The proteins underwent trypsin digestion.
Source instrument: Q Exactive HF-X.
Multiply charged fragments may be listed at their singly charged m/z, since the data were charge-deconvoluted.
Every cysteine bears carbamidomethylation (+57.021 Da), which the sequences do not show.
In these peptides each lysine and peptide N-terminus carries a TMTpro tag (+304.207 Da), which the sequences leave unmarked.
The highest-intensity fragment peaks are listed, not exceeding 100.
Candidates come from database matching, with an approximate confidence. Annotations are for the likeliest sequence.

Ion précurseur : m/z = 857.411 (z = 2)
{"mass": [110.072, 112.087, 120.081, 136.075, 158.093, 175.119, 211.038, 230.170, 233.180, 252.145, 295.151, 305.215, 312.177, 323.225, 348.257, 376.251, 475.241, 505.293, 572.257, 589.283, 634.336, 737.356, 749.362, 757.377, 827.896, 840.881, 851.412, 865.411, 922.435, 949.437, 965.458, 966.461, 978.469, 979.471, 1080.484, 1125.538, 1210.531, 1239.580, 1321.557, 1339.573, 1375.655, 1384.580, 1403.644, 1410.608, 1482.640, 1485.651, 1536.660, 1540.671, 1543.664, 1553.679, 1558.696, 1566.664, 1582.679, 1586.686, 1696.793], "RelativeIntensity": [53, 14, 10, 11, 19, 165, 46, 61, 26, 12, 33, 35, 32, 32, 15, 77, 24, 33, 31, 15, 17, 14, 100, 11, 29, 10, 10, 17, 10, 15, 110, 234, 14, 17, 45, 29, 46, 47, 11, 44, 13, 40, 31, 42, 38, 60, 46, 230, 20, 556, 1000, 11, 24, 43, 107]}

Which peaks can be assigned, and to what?
- 175.119: y1
- 312.177: y2
- 475.241: y3
- 589.283: y4
- 965.458: y7
- 1080.484: y8
- 376.251: b1
- 505.293: b2
- 634.336: b3
- 749.362: b4
- 978.469: b6
- 1125.538: b7
- 1239.580: b8
- 158.093: y1-17
- 295.151: y2-17
- 572.257: y4-17
- 348.257: a1
- 110.072: imm H
- 112.087: imm R-17
- 120.081: imm F
- 136.075: imm Y
- 305.215: cleaved tag
- 979.471: b6+i

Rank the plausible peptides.
AEEDTQFNYHR (0.99)